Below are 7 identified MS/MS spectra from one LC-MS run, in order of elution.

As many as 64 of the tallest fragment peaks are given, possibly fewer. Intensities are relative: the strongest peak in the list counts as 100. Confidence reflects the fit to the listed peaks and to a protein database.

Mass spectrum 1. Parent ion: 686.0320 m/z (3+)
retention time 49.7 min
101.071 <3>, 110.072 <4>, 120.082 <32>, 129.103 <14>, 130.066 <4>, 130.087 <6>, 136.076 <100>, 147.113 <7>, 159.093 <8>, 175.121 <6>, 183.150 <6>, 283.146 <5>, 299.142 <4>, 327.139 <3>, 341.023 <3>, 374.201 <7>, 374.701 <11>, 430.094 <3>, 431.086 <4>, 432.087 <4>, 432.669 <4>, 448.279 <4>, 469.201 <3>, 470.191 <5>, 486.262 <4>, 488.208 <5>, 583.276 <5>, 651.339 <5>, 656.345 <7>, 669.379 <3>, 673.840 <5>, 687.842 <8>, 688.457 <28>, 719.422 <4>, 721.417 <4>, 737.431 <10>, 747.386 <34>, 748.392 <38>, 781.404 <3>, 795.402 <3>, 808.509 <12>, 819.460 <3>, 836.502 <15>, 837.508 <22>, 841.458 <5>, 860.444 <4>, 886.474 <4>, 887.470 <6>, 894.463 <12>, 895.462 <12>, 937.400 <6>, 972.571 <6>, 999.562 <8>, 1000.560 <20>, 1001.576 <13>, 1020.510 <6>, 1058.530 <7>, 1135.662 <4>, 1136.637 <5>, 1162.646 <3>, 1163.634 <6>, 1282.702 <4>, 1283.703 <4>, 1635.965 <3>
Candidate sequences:
* IPRPVSSVYYFPSDTSIK 90%
Molecular formula: C96H146N22O28; Theoretical neutral mass: 2055.0677 Da; Share of listed intensity explained: 49%; Bonds covered: 7 of 17; Source protein: Protein AFG1 (AFG1, P32317); Observed mass: 2055.074 Da
Peak labels:
101.071 <3> ?, 110.072 <4> ?, 120.082 <32> F immonium, 129.103 <14> y1-H2O, 130.066 <4> ?, 130.087 <6> y1-NH3, 136.076 <100> Y immonium, 147.113 <7> y1, 159.093 <8> ?, 175.121 <6> b3-H2O++, 183.150 <6> a2, 283.146 <5> ?, 299.142 <4> ?, 327.139 <3> ?, 341.023 <3> ?, 374.201 <7> y7++, 374.701 <11> ?, 430.094 <3> ?, 431.086 <4> ?, 432.087 <4> ?, 432.669 <4> ?, 448.279 <4> y4, 469.201 <3> ?, 470.191 <5> ?, 486.262 <4> ?, 488.208 <5> ?, 583.276 <5> ?, 651.339 <5> ?, 656.345 <7> ?, 669.379 <3> ?, 673.840 <5> ?, 687.842 <8> ?, 688.457 <28> ?, 719.422 <4> b7-H2O, 721.417 <4> ?, 737.431 <10> b7, 747.386 <34> y7, 748.392 <38> ?, 781.404 <3> ?, 795.402 <3> ?, 808.509 <12> a8, 819.460 <3> b8-NH3, 836.502 <15> b8, 837.508 <22> ?, 841.458 <5> ?, 860.444 <4> ?, 886.474 <4> ?, 887.470 <6> ?, 894.463 <12> y8, 895.462 <12> y8 iso1, 937.400 <6> ?, 972.571 <6> ?, 999.562 <8> b9, 1000.560 <20> ?, 1001.576 <13> ?, 1020.510 <6> ?, 1058.530 <7> ?, 1135.662 <4> ?, 1136.637 <5> ?, 1162.646 <3> b10, 1163.634 <6> ?, 1282.702 <4> ?, 1283.703 <4> ?, 1635.965 <3> ?

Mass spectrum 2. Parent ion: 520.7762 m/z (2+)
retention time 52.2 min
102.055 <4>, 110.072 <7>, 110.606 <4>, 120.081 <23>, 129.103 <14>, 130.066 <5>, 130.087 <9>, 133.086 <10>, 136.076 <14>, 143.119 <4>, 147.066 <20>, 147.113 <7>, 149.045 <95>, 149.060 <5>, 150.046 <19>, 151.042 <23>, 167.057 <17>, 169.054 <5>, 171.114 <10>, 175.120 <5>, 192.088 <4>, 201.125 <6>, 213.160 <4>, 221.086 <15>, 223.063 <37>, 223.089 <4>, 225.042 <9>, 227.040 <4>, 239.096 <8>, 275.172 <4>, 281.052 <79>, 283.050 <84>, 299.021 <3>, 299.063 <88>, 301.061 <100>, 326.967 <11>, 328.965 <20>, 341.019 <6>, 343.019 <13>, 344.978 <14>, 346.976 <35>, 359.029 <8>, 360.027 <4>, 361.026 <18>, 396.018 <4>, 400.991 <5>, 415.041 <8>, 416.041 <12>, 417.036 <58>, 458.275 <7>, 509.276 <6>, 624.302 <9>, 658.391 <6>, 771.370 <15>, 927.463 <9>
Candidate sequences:
* LGVFDSFQK 90%
Molecular formula: C49H73N11O14; Theoretical neutral mass: 1039.5338 Da; Share of listed intensity explained: 11%; Bonds covered: 7 of 8; Source protein: Ribonuclease Z (TRZ1, P36159); Observed mass: 1039.538 Da
Peak labels:
102.055 <4> ?, 110.072 <7> ?, 110.606 <4> ?, 120.081 <23> F immonium, 129.103 <14> y1-H2O, 130.066 <5> ?, 130.087 <9> y1-NH3, 133.086 <10> ?, 136.076 <14> ?, 143.119 <4> a2, 147.066 <20> ?, 147.113 <7> y1, 149.045 <95> ?, 149.060 <5> ?, 150.046 <19> ?, 151.042 <23> ?, 167.057 <17> ?, 169.054 <5> ?, 171.114 <10> b2, 175.120 <5> ?, 192.088 <4> ?, 201.125 <6> ?, 213.160 <4> ?, 221.086 <15> ?, 223.063 <37> ?, 223.089 <4> ?, 225.042 <9> ?, 227.040 <4> ?, 239.096 <8> ?, 275.172 <4> y2, 281.052 <79> ?, 283.050 <84> ?, 299.021 <3> ?, 299.063 <88> ?, 301.061 <100> ?, 326.967 <11> ?, 328.965 <20> ?, 341.019 <6> ?, 343.019 <13> ?, 344.978 <14> ?, 346.976 <35> ?, 359.029 <8> ?, 360.027 <4> ?, 361.026 <18> ?, 396.018 <4> ?, 400.991 <5> ?, 415.041 <8> ?, 416.041 <12> ?, 417.036 <58> ?, 458.275 <7> ?, 509.276 <6> y4, 624.302 <9> y5, 658.391 <6> ?, 771.370 <15> y6, 927.463 <9> y8

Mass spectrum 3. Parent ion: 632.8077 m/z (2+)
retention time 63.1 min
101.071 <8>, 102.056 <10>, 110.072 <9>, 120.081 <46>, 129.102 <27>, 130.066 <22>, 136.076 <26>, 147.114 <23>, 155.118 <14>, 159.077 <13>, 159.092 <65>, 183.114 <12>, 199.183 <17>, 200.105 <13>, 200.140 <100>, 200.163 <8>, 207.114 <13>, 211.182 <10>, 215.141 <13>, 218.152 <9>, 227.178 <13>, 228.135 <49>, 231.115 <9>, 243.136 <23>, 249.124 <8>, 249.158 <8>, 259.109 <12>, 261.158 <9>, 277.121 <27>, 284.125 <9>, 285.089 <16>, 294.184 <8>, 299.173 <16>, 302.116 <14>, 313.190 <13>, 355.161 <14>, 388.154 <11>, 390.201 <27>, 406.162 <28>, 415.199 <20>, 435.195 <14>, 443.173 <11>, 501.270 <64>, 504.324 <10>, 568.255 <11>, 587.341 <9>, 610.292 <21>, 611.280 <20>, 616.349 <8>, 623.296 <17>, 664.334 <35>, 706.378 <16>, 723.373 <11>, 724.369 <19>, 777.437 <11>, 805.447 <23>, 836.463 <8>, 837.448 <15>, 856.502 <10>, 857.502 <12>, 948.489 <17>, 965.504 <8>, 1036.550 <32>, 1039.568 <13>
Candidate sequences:
* WDWIYPGEAK 99%
Molecular formula: C62H81N13O16; Theoretical neutral mass: 1263.5924 Da; Share of listed intensity explained: 31%; Bonds covered: 5 of 9; Source protein: Protoheme IX farnesyltransferase, mitochondrial (COX10, P21592); Observed mass: 1263.601 Da
Peak labels:
101.071 <8> ?, 102.056 <10> E immonium, 110.072 <9> ?, 120.081 <46> ?, 129.102 <27> y1-H2O, 130.066 <22> ?, 136.076 <26> Y immonium, 147.114 <23> y1, 155.118 <14> ?, 159.077 <13> ?, 159.092 <65> W immonium, 183.114 <12> ?, 199.183 <17> ?, 200.105 <13> ?, 200.140 <100> y2-H2O, 200.163 <8> ?, 207.114 <13> ?, 211.182 <10> ?, 215.141 <13> ?, 218.152 <9> y2, 227.178 <13> ?, 228.135 <49> ?, 231.115 <9> ?, 243.136 <23> ?, 249.124 <8> ?, 249.158 <8> ?, 259.109 <12> ?, 261.158 <9> ?, 277.121 <27> ?, 284.125 <9> ?, 285.089 <16> ?, 294.184 <8> ?, 299.173 <16> ?, 302.116 <14> b2, 313.190 <13> ?, 355.161 <14> ?, 388.154 <11> ?, 390.201 <27> ?, 406.162 <28> ?, 415.199 <20> ?, 435.195 <14> ?, 443.173 <11> ?, 501.270 <64> y5, 504.324 <10> ?, 568.255 <11> ?, 587.341 <9> ?, 610.292 <21> ?, 611.280 <20> ?, 616.349 <8> ?, 623.296 <17> ?, 664.334 <35> y6, 706.378 <16> ?, 723.373 <11> ?, 724.369 <19> ?, 777.437 <11> ?, 805.447 <23> ?, 836.463 <8> ?, 837.448 <15> ?, 856.502 <10> ?, 857.502 <12> ?, 948.489 <17> ?, 965.504 <8> ?, 1036.550 <32> ?, 1039.568 <13> ?
Looks chimeric with: NLAQLLGYENK (2+, m/z 631.84): b2 228.135, y2 261.158, b3 299.173, y3 390.201, y5 610.292, y6 723.373, y7 836.463

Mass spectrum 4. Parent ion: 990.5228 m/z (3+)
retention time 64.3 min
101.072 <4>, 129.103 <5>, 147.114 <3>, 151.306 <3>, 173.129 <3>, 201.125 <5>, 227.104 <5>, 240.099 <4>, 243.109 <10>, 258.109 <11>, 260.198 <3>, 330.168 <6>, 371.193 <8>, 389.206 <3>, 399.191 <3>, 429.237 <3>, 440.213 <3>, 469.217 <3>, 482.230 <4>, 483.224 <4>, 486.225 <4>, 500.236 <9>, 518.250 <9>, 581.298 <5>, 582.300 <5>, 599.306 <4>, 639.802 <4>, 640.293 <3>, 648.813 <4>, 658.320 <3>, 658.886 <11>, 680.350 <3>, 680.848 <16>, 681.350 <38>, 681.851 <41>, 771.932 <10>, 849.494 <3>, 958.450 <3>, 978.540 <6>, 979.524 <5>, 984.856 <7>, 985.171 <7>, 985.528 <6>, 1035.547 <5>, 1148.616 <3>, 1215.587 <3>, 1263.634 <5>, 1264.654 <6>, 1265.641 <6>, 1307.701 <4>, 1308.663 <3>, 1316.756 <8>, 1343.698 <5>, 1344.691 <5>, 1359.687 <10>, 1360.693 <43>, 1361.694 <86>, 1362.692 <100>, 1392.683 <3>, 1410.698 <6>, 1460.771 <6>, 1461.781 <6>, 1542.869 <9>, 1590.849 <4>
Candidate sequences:
* QNITAFAHEQSSIPEPLKESIFNQLK 90%
Molecular formula: C133H209N35O42; Theoretical neutral mass: 2968.5294 Da; Share of listed intensity explained: 17%; Bonds covered: 9 of 25; Source protein: Large ribosomal subunit protein uL13m (MRPL23, Q12487); Observed mass: 2968.547 Da
Peak labels:
101.072 <4> a1, 129.103 <5> y1-H2O, 147.114 <3> y1, 151.306 <3> ?, 173.129 <3> ?, 201.125 <5> ?, 227.104 <5> ?, 240.099 <4> ?, 243.109 <10> b2, 258.109 <11> ?, 260.198 <3> y2, 330.168 <6> ?, 371.193 <8> ?, 389.206 <3> ?, 399.191 <3> ?, 429.237 <3> ?, 440.213 <3> b4-NH3, 469.217 <3> ?, 482.230 <4> ?, 483.224 <4> ?, 486.225 <4> ?, 500.236 <9> ?, 518.250 <9> ?, 581.298 <5> ?, 582.300 <5> ?, 599.306 <4> ?, 639.802 <4> ?, 640.293 <3> ?, 648.813 <4> b12-H2O++, 658.320 <3> b6-NH3, 658.886 <11> y11++, 680.350 <3> ?, 680.848 <16> ?, 681.350 <38> ?, 681.851 <41> ?, 771.932 <10> y13++, 849.494 <3> y7, 958.450 <3> ?, 978.540 <6> y8, 979.524 <5> y17++, 984.856 <7> parent-NH3+++, 985.171 <7> ?, 985.528 <6> ?, 1035.547 <5> y18-NH3++, 1148.616 <3> ?, 1215.587 <3> ?, 1263.634 <5> ?, 1264.654 <6> ?, 1265.641 <6> ?, 1307.701 <4> y23++, 1308.663 <3> ?, 1316.756 <8> y11, 1343.698 <5> ?, 1344.691 <5> ?, 1359.687 <10> ?, 1360.693 <43> ?, 1361.694 <86> ?, 1362.692 <100> ?, 1392.683 <3> ?, 1410.698 <6> b13-NH3, 1460.771 <6> ?, 1461.781 <6> ?, 1542.869 <9> y13, 1590.849 <4> ?

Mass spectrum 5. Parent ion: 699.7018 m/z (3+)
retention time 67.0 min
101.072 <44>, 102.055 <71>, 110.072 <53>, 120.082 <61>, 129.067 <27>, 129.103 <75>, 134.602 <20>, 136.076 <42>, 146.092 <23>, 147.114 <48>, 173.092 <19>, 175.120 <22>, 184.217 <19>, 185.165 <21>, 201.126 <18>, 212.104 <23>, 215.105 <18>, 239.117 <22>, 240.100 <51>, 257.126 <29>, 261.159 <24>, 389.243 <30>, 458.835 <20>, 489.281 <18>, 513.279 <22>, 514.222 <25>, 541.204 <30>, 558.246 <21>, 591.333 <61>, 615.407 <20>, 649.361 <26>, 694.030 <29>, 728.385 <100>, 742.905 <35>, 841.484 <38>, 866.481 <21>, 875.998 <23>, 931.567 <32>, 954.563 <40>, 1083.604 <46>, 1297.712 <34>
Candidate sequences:
* QQQQTSVDVELLHTMLAR 90%
Molecular formula: C88H149N27O30S; Theoretical neutral mass: 2096.0684 Da; Share of listed intensity explained: 49%; Bonds covered: 8 of 17; Source protein: Protein PET122, mitochondrial (PET122, P10355); Observed mass: 2096.084 Da
Peak labels:
101.072 <44> a1, 102.055 <71> E immonium, 110.072 <53> H immonium, 120.082 <61> ?, 129.067 <27> ?, 129.103 <75> ?, 134.602 <20> ?, 136.076 <42> ?, 146.092 <23> ?, 147.114 <48> ?, 173.092 <19> ?, 175.120 <22> y1, 184.217 <19> ?, 185.165 <21> ?, 201.126 <18> ?, 212.104 <23> ?, 215.105 <18> internal VD, 239.117 <22> b2-H2O, 240.100 <51> b2-NH3, 257.126 <29> b2, 261.159 <24> ?, 389.243 <30> ?, 458.835 <20> ?, 489.281 <18> ?, 513.279 <22> ?, 514.222 <25> ?, 541.204 <30> ?, 558.246 <21> ?, 591.333 <61> y5, 615.407 <20> ?, 649.361 <26> y11++, 694.030 <29> parent-NH3+++, 728.385 <100> y6, 742.905 <35> ?, 841.484 <38> y7, 866.481 <21> ?, 875.998 <23> ?, 931.567 <32> ?, 954.563 <40> y8, 1083.604 <46> y9, 1297.712 <34> y11

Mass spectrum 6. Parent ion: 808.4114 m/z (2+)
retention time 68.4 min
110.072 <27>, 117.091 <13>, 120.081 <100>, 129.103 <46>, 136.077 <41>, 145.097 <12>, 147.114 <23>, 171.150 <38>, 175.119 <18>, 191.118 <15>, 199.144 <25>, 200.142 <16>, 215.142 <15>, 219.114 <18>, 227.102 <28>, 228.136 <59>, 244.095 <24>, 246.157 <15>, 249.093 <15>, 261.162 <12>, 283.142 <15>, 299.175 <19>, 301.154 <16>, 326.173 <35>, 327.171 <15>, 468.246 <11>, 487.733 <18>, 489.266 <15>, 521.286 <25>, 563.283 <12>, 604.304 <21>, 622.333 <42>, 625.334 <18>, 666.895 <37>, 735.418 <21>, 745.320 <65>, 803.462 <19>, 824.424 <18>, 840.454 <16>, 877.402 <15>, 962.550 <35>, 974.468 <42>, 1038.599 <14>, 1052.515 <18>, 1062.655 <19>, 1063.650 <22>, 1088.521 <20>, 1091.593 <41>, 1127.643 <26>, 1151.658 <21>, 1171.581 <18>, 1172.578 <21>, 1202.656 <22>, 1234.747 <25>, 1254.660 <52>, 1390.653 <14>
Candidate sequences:
* LTM[Oxidation]YENLLTGAFAR 99%
Molecular formula: C72H114N18O22S; Theoretical neutral mass: 1614.8076 Da; Share of listed intensity explained: 29%; Bonds covered: 9 of 13; Source protein: Mitochondrial glycine transporter (HEM25, Q07534); Observed mass: 1614.808 Da
Peak labels:
110.072 <27> ?, 117.091 <13> ?, 120.081 <100> F immonium, 129.103 <46> ?, 136.077 <41> Y immonium, 145.097 <12> ?, 147.114 <23> ?, 171.150 <38> ?, 175.119 <18> y1, 191.118 <15> ?, 199.144 <25> ?, 200.142 <16> ?, 215.142 <15> b2, 219.114 <18> ?, 227.102 <28> ?, 228.136 <59> ?, 244.095 <24> ?, 246.157 <15> y2, 249.093 <15> ?, 261.162 <12> ?, 283.142 <15> ?, 299.175 <19> ?, 301.154 <16> ?, 326.173 <35> ?, 327.171 <15> ?, 468.246 <11> ?, 487.733 <18> ?, 489.266 <15> ?, 521.286 <25> y5, 563.283 <12> ?, 604.304 <21> ?, 622.333 <42> y6, 625.334 <18> ?, 666.895 <37> ?, 735.418 <21> y7, 745.320 <65> ?, 803.462 <19> ?, 824.424 <18> ?, 840.454 <16> ?, 877.402 <15> ?, 962.550 <35> y9, 974.468 <42> ?, 1038.599 <14> ?, 1052.515 <18> ?, 1062.655 <19> ?, 1063.650 <22> ?, 1088.521 <20> ?, 1091.593 <41> y10, 1127.643 <26> ?, 1151.658 <21> ?, 1171.581 <18> ?, 1172.578 <21> ?, 1202.656 <22> ?, 1234.747 <25> ?, 1254.660 <52> y11, 1390.653 <14> ?

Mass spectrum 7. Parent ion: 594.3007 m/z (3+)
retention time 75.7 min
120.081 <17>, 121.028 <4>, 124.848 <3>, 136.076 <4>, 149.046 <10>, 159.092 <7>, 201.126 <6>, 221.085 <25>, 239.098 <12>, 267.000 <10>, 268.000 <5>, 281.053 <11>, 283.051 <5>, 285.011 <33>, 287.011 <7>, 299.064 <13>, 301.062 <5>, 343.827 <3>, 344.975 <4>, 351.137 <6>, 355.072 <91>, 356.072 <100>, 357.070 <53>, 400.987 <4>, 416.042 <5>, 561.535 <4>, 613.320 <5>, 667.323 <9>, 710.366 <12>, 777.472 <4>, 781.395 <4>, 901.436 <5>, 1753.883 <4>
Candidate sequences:
* HFPGDLFSVAPYFQR 90%
Molecular formula: C86H117N21O21; Theoretical neutral mass: 1779.8733 Da; Share of listed intensity explained: 11%; Bonds covered: 5 of 14; Source protein: Phosphatidylserine decarboxylase proenzyme 1, mitochondrial (PSD1, P39006); Observed mass: 1779.880 Da
Peak labels:
120.081 <17> F immonium, 121.028 <4> ?, 124.848 <3> ?, 136.076 <4> Y immonium, 149.046 <10> ?, 159.092 <7> ?, 201.126 <6> ?, 221.085 <25> ?, 239.098 <12> ?, 267.000 <10> ?, 268.000 <5> ?, 281.053 <11> ?, 283.051 <5> ?, 285.011 <33> ?, 287.011 <7> ?, 299.064 <13> ?, 301.062 <5> ?, 343.827 <3> ?, 344.975 <4> ?, 351.137 <6> ?, 355.072 <91> ?, 356.072 <100> ?, 357.070 <53> ?, 400.987 <4> ?, 416.042 <5> ?, 561.535 <4> ?, 613.320 <5> y4, 667.323 <9> b6, 710.366 <12> y5, 777.472 <4> ?, 781.395 <4> y6, 901.436 <5> b8, 1753.883 <4> ?

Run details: The sample originates from Saccharomyces cerevisiae. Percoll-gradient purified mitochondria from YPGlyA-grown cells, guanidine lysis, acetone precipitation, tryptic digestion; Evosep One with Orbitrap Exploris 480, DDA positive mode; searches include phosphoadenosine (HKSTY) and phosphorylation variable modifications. Sample conditions: material: mitochondria; genotype: wild type; method: Orbitrap Exploris 480, DDA positive mode. Cleaved with trypsin. Fragmentation mode: HCD.